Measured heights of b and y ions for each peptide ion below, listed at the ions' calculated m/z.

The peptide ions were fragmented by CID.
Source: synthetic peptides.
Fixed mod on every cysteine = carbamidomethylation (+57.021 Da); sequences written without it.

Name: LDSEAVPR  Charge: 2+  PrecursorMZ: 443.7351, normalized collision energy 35
(175.119,10) = y1
(229.118,44) = b2
(272.172,100) = y2
(286.164,1) = y5²⁺
(316.150,9) = b3
(329.680,21) = y6²⁺
(371.240,41) = y3
(387.193,4) = y7²⁺
(516.230,15) = b5
(571.320,14) = y5
(615.298,39) = b6
(658.352,86) = y6
(712.351,2) = b7
(773.379,8) = y7

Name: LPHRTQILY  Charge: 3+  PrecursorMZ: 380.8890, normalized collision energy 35
(182.081,15) = y1
(211.144,1) = b2
(295.165,1) = y2
(303.180,1) = b5²⁺
(348.203,1) = b3
(367.209,1) = b6²⁺
(397.232,1) = y6²⁺
(408.249,1) = y3
(423.751,8) = b7²⁺
(480.293,100) = b8²⁺
(504.304,1) = b4
(514.288,1) = y8²⁺
(536.308,1) = y4
(605.352,1) = b5
(637.356,1) = y5
(733.410,1) = b6
(846.494,1) = b7

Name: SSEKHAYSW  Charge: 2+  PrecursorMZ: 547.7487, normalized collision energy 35
(175.071,5) = b2
(205.097,37) = y1
(285.138,1) = b5²⁺
(292.129,73) = y2
(304.114,2) = b3
(320.656,1) = b6²⁺
(332.148,1) = y5²⁺
(396.195,4) = y6²⁺
(402.188,11) = b7²⁺
(445.704,54) = b8²⁺
(455.193,32) = y3
(460.717,17) = y7²⁺
(504.233,19) = y8²⁺
(526.230,8) = y4
(569.268,4) = b5
(640.305,44) = b6
(663.289,15) = y5
(791.383,20) = y6
(803.368,100) = b7
(890.400,44) = b8
(920.426,13) = y7
(1007.458,1) = y8

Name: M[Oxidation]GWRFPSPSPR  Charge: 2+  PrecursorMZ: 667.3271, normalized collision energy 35
(205.064,1) = b2
(272.148,12) = y5²⁺
(272.172,12) = y2
(320.674,2) = y6²⁺
(359.204,2) = y3
(391.143,8) = b3
(394.208,1) = y7²⁺
(396.187,3) = b6²⁺
(456.257,14) = y4
(472.259,5) = y8²⁺
(488.229,4) = b8²⁺
(543.289,17) = y5
(547.245,22) = b4
(565.299,31) = y9²⁺
(580.271,5) = b10²⁺
(593.809,16) = y10²⁺
(640.341,100) = y6
(694.313,9) = b5
(787.410,43) = y7
(791.366,12) = b6
(878.398,12) = b7
(943.511,6) = y8
(975.451,2) = b8
(1062.483,24) = b9
(1129.590,6) = y9
(1159.535,9) = b10
(1186.612,3) = y10

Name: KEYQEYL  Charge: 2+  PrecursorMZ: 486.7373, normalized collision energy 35
(258.145,2) = b2
(275.137,1) = b4²⁺
(295.165,27) = y2
(339.658,2) = b5²⁺
(421.190,31) = b6²⁺
(421.208,31) = b3
(424.208,8) = y3
(549.267,14) = b4
(552.266,4) = y4
(678.309,57) = b5
(715.330,5) = y5
(841.373,100) = b6
(844.372,1) = y6